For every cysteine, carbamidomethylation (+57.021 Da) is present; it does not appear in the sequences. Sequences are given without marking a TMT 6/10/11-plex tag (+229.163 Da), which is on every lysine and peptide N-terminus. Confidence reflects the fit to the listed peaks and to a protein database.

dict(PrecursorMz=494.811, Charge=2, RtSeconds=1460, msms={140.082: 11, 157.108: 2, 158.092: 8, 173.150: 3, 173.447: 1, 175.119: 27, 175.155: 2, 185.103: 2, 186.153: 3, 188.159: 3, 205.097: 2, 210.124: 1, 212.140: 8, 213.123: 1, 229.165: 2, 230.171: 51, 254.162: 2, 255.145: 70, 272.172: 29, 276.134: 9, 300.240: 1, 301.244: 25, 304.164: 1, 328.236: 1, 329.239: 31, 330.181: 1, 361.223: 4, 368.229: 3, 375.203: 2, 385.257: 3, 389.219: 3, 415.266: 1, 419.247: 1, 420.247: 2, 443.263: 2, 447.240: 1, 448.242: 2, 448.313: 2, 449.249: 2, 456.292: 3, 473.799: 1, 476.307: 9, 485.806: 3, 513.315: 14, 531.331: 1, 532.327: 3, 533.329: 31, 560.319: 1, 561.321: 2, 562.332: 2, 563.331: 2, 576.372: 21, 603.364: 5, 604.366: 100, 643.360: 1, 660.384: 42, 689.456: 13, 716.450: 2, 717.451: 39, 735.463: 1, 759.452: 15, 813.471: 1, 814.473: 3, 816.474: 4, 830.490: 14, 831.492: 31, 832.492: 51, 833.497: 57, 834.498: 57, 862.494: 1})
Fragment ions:
ion	m/z
y1 +R	175.119
y2 +P	272.172
y3 +I	385.257
y4 +A	456.292
y5 +G	513.315
y6 +F	660.384
b1 +V	329.239
b2 +F	476.307
b3 +G	533.329
b4 +A	604.366
b5 +I	717.451
y1-H2O	157.108
y1-NH3	158.092
y2-H2O	254.162
y2-NH3	255.145
y3-NH3	368.229
y6-NH3	643.360
a1	301.244
a2	448.313
a4	576.372
a5	689.456
parent-H2O++	485.806
int FG	205.097
int FGA	276.134
int FGAI	389.219
cleaved tag	230.171
Possible identities:
  VFGAIPR	99%
Mods: only the fixed ones | Molecular formula: C44[13C]4H78N11[15N]O10 | Monoisotopic mass: 987.6068 Da | Intensity explained: 63% | Bond coverage: 6 of 6 | Source protein: Large ribosomal subunit protein uL14c (rpl14, P56792) | Protein positions: 98-104 | Protein's organism: Arabidopsis thaliana | Measured neutral mass: 987.607 Da

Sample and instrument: Organism of origin: Arabidopsis thaliana. Conditions of this sample: material: seedling. The proteins had been digested by trypsin. Spectra from Q Exactive, fragmentation method HCD.